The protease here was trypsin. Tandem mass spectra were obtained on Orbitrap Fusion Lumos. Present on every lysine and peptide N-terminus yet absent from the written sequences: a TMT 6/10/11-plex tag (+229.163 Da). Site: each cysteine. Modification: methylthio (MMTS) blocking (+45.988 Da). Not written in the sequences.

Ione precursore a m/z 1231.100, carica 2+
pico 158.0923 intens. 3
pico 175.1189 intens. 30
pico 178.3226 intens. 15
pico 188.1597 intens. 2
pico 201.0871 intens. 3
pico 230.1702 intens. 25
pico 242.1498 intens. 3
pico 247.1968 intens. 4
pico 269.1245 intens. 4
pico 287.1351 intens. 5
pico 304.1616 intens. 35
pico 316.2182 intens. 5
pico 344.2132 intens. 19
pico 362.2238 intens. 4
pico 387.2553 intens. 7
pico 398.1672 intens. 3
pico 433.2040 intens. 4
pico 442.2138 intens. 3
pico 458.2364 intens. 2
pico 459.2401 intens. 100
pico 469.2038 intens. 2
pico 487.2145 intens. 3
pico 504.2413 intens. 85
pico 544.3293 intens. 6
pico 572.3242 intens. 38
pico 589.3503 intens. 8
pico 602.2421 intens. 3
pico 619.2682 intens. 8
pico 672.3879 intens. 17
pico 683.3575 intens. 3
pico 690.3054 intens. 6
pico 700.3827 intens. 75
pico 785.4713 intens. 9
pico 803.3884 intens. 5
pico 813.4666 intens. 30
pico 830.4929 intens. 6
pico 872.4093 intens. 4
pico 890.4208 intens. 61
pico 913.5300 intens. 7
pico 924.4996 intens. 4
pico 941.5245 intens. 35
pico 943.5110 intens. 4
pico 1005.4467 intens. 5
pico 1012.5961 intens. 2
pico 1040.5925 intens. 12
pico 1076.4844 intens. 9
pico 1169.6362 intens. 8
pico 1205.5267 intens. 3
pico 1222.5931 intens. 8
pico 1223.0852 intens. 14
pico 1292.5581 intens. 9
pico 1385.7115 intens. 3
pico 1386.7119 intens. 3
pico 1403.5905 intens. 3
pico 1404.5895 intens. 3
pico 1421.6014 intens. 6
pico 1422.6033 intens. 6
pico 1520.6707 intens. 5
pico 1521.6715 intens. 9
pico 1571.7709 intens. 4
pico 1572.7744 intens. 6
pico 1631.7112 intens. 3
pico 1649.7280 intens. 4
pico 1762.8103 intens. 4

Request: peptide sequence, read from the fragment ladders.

Converting the precursor at m/z 1231.100 (2+) to neutral mass gives 2460.185 Da.

y series, C-terminal end first, starting from the mass of water plus a proton (19.018):
y1 175.1189: +156.1011 = R
y2 304.1616: +129.0427 = E
y3 433.2040: +129.0424 = E
y4 504.2413: +71.0373 = A
y5 619.2682: +115.0269 = D
y6 690.3054: +71.0372 = A
y7 803.3884: +113.0830 = L/I
y8 890.4208: +87.0324 = S
y9 1005.4467: +115.0259 = D
y10 1076.4844: +71.0377 = A
y11 1205.5267: +129.0423 = E
y12 1292.5581: +87.0314 = S
y13 1421.6014: +129.0433 = maybe E
y14 1520.6707: +99.0693 = V
Step from the last y ion to MH+: 940.52 = a stretch of undetermined residues

b ladder (N-terminus first), start = proton (1.007):
b1 344.2132: +343.2059 = N with the terminal +229.16
b2 459.2401: +115.0269 = D
b3 572.3242: +113.0841 = L/I
b4 700.3827: +128.0585 = Q
b5 813.4666: +113.0839 = L/I
b6 941.5245: +128.0579 = Q
b7 1040.5925: +99.0680 = V
b8 1169.6362: +129.0437 = maybe E
b10 1385.7115: +216.0753 = a mass that would fit D + T, or E + S
b? 1571.7709: +186.0594 = a mass that would fit W, or A + D, or E + G

From these steps alone: NDLQLQV[gap 129.0437]SEADSLADAEER. L stands for leucine or isoleucine, which have the same mass.

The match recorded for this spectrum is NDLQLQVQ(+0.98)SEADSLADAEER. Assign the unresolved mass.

129.0437 Da is Q(+0.98), whose residues add up to 129.043.
Whole peptide: calculated 2460.182 Da, measured 2460.185.

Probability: 0.99
Fragment assignments:
y1-17 158.0923
y1 175.1189
int. EA 201.0871
tag ion 230.1702
int. LQ 242.1498
y2-17 287.1351
y2 304.1616
a1 316.2182
b1 344.2132
y3 433.2040
b2-17 442.2138
b2 459.2401
y4-17 487.2145
y4 504.2413
a3 544.3293
b3 572.3242
y5-17 602.2421
y5 619.2682
a4 672.3879
b4-17 683.3575
y6 690.3054
b4 700.3827
a5 785.4713
y7 803.3884
b5 813.4666
y8-18 872.4093
y8 890.4208
a6 913.5300
b6-17 924.4996
b6 941.5245
y9 1005.4467
a7 1012.5961
b7 1040.5925
y10 1076.4844
b8 1169.6362
y11 1205.5267
p-17^2 1222.5931
p-17^2 13C 1223.0852
y12 1292.5581
b10 1385.7115
b10 13C 1386.7119
y13-18 1403.5905
y13-18 13C 1404.5895
y13 1421.6014
y13 13C 1422.6033
y14 1520.6707
b12 1571.7709
b12 13C 1572.7744
y15-17 1631.7112